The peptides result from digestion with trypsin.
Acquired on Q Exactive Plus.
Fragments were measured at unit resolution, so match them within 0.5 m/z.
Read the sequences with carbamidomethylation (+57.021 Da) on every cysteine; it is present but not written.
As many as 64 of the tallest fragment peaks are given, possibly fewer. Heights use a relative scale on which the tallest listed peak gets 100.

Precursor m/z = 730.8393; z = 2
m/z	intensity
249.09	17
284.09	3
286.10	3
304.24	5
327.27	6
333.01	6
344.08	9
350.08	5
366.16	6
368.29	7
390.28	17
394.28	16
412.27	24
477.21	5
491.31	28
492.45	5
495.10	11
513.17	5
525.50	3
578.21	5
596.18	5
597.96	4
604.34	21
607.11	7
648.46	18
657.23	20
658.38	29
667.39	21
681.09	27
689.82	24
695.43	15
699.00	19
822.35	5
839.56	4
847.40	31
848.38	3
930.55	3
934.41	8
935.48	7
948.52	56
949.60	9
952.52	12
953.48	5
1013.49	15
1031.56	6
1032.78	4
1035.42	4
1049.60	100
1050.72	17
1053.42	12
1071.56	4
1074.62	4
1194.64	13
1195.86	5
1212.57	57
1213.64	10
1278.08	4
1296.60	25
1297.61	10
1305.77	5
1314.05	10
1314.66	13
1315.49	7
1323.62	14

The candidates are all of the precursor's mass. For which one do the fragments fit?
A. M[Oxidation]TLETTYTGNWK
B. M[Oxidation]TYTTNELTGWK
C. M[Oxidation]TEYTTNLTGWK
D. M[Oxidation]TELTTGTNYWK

B - M[Oxidation]TYTTNELTGWK. Matching b and y ions: 8 for A, 17 for B, 11 for C and 8 for D.

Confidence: high
Peak assignments:
y3 390.28
y4 491.31
y5 604.34
y7 847.40
y8 948.52
y9 1049.60
y9++ 525.50
y10 1212.57
b2 249.09
b3 412.27
b4 513.17
b9 1071.56
b11 1314.66
y8-H2O 930.55
y9-H2O 1031.56
y10-H2O 1194.64
y11-H2O++ 648.46
b3-H2O 394.28
b4-H2O 495.10
b5-H2O 596.18
b8-H2O 952.52
b9-H2O 1053.42
b11-H2O 1296.60
y4 M+1 492.45
y7 M+1 848.38
y8 M+1 949.60
y9 M+1 1050.72
y10 M+1 1213.64
b11 M+1 1315.49